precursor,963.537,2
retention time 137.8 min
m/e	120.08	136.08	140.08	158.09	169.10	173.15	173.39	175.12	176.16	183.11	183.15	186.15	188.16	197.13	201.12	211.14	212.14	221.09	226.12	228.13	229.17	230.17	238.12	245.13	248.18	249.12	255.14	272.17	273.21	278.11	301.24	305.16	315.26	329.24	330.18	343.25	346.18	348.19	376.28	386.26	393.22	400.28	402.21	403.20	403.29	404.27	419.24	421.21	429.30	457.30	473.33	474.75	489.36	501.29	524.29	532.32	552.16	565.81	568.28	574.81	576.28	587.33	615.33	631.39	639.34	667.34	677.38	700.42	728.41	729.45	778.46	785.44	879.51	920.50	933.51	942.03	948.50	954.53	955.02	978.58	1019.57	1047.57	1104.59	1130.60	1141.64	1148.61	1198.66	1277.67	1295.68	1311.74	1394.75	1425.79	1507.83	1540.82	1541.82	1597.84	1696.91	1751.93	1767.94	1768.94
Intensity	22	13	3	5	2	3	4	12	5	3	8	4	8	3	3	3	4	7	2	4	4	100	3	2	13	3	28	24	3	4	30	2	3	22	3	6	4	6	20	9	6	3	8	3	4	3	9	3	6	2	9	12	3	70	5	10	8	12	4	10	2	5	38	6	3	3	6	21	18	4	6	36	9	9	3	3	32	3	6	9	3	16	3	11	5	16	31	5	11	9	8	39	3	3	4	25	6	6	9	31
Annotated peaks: 120.08 immonium F, 136.08 immonium Y, 158.09 y1-NH3, 175.12 y1, 183.11 internal VT-H2O, 201.12 internal VT, 221.09 internal GY, 228.13 internal NI, 230.17 whole tag, 245.13 internal FP, 249.12 internal TF, 255.14 y2-NH3, 272.17 y2, 301.24 a1, 329.24 b1, 330.18 internal VTF-H2O, 348.19 internal VTF, 386.26 b2, 402.21 y3-NH3, 419.24 y3, 421.21 internal GYVT, 501.29 b3, 532.32 y4, 587.33 a4, 615.33 b4, 631.39 y5, 700.42 a5, 728.41 b5, 778.46 y6, 785.44 b6, 879.51 y7, 920.50 a7, 948.50 b7, 954.53 precursor-H2O++, 955.02 precursor-NH3++, 978.58 y8, 1019.57 a8, 1047.57 b8, 1130.60 b9-H2O, 1141.64 y9, 1148.61 b9, 1198.66 y10, 1277.67 b10-H2O, 1295.68 b10, 1311.74 y11, 1394.75 b11, 1425.79 y12, 1507.83 b12, 1540.82 y13, 1541.82 y13 isotope, 1597.84 y14
Proposed peptide: [+229.1629]-VGDNIGYVTFVLFPR
Probability correct: 99%
Formula: C89[13C]4H141N20[15N]O23 | Theoretical neutral mass: 1925.0614 Da | Matched intensity: 74% | Backbone bonds with an ion: 14 of 14 | Species: Drosophila melanogaster | Observed mass: 1925.059 Da | Residues the ladder does not order: none

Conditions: In terms of species, the sample is from Drosophila melanogaster. Protein digestion was performed with trypsin. Instrument: Orbitrap Fusion; fragmentation: HCD.